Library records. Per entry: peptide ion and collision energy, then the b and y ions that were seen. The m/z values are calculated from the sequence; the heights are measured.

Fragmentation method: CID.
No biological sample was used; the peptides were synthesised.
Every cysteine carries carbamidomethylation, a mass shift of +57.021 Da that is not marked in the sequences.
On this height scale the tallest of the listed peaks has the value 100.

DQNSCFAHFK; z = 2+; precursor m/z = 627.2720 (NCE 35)
244.093 31 b2
294.181 42 y2
358.136 10 b3
431.240 38 y3
445.168 10 b4
448.708 5 y7++
480.685 1 b8++
502.277 38 y4
505.729 48 y8++
554.219 6 b9++
569.759 86 y9++
605.198 17 b5
649.346 30 y5
752.267 5 b6
809.376 46 y6
823.304 10 b7
896.408 70 y7
960.363 60 b8
1010.451 100 y8
1107.431 30 b9

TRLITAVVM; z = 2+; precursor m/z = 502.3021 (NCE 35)
150.058 9 y1
249.127 29 y2
348.195 3 y3
371.240 7 b3
378.242 17 b7++
419.232 16 y4
427.777 100 b8++
484.324 12 b4
520.280 4 y5
585.372 3 b5
656.409 7 b6
755.477 64 b7
854.546 47 b8

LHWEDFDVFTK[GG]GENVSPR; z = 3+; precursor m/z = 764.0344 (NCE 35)
251.150 30 b2
272.172 18 y2
283.640 1 b4++
286.661 1 y5++
341.153 2 b5++
359.204 49 y3
414.687 1 b6++
437.230 13 b3
458.272 16 y4
472.201 2 b7++
500.762 20 y8++
521.735 2 b8++
551.286 32 y9++
566.272 7 b4
572.315 43 y5
595.269 5 b9++
624.820 23 y10++
645.793 6 b10++
674.354 20 y11++
681.299 11 b5
701.358 20 y6
731.868 13 y12++
758.379 39 y7
795.373 7 b12++
805.402 17 y13++
828.367 10 b6
859.894 11 b13++
862.916 8 y14++
916.916 8 b14++
927.437 27 y15++
943.394 25 b7
966.450 37 b15++
1000.517 25 y8
1009.966 20 b16++
1020.477 100 y16++
1042.463 49 b8
1058.492 5 b17++
1089.006 6 y17++
1101.565 17 y9
1189.531 26 b9
1248.633 11 y10
1290.579 7 b10
1347.702 3 y11
1462.729 1 y12

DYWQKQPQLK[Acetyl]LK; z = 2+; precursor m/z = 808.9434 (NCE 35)
260.197 2 y2
279.098 1 b2
384.753 2 y6++
430.302 7 y3
465.177 12 b3
473.725 3 b7++
512.829 3 y8++
543.386 7 y4
576.859 3 y9++
593.235 10 b4
594.296 3 b9++
669.898 23 y10++
671.445 5 y5
679.349 4 b10++
721.330 8 b5
735.891 1 b11++
751.430 41 y11++
768.498 100 y6
849.389 38 b6
896.556 29 y7
1024.651 35 y8
1074.500 2 b8
1152.710 9 y9
1187.584 6 b9
1357.690 6 b10
1470.774 7 b11

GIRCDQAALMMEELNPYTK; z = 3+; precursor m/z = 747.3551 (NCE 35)
248.160 1 y2
401.187 4 b7++
411.224 3 y3
432.727 3 y7++
436.706 3 b8++
487.245 1 b4
493.248 7 b9++
508.277 51 y4
558.768 11 b10++
562.768 7 y9++
602.271 3 b5
622.320 56 y5
624.288 16 b11++
628.289 5 y10++
684.831 4 y11++
688.810 22 b12++
720.349 8 y12++
730.330 10 b6
735.404 48 y6
753.331 8 b13++
755.868 3 y13++
801.367 11 b7
809.873 100 b14++
864.446 14 y7
866.894 93 b15++
872.404 5 b8
877.410 4 y15++
915.421 7 b16++
957.426 3 y16++
985.488 8 b9
993.489 14 y8
996.952 26 b17++
1035.476 3 y17++
1047.476 52 b18++
1116.529 5 b10
1124.529 8 y9
1247.569 1 b11
1255.570 3 y10